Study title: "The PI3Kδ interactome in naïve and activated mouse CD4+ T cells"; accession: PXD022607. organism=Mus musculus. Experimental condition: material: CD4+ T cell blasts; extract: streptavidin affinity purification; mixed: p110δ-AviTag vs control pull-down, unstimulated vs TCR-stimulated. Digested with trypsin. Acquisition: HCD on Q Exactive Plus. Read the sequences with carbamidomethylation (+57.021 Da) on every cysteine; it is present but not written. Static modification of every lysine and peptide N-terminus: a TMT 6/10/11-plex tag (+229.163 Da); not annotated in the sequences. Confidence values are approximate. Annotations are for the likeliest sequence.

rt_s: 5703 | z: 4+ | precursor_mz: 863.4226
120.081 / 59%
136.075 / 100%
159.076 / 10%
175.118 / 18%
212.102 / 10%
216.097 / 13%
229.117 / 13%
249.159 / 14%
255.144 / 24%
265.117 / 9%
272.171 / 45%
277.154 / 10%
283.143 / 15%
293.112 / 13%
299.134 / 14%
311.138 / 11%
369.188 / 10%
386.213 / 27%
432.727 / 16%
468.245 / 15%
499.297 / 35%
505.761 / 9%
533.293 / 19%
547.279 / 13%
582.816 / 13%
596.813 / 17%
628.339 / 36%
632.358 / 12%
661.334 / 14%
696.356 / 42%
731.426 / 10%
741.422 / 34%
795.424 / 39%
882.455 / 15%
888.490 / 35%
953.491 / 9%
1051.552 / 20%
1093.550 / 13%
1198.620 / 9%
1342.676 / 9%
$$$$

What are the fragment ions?
175.118 [y1 +R] | 272.171 [y2 +P] | 386.213 [y3 +N] | 499.297 [y4 +L] | 628.339 [y5 +E] | 741.422 [y6 +L] | 888.490 [y7 +F] | 1051.552 [y8 +Y] | 1198.620 [y9 +F] | 1342.676 [y11 +GS] | 533.293 [b3 +M(ox)VG] | 696.356 [b4 +Y] | 795.424 [b5 +V] | 882.455 [b6 +S] | 953.491 [b7 +A] | 255.144 [y2-NH3] | 369.188 [y3-NH3] | 632.358 [b4-CH4SO] | 731.426 [b5-CH4SO] | 1093.550 [b9-H2O] | 159.076 [internal-SA] | 212.102 [internal-NP] | 216.097 [internal-SQ] | 229.117 [internal-VE] | 249.159 [internal-YL-CO] | 265.117 [internal-EY-CO] | 277.154 [internal-YL] | 283.143 [internal-FY-CO] | 293.112 [internal-EY] | 311.138 [internal-FY] | 120.081 [Imm-F] | 136.075 [Imm-Y]

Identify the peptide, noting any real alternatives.
M(ox)VGYVSAGTVEYLYSQDGSFYFLELNPR (confident, 99%)

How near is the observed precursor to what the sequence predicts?
We calculate m/z 863.4246, so the error is -2.3 ppm.

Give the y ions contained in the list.
y1, y2, y3, y4, y5, y6, y7, y8, y9 and y11.

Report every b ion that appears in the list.
b3, b4, b5, b6 and b7.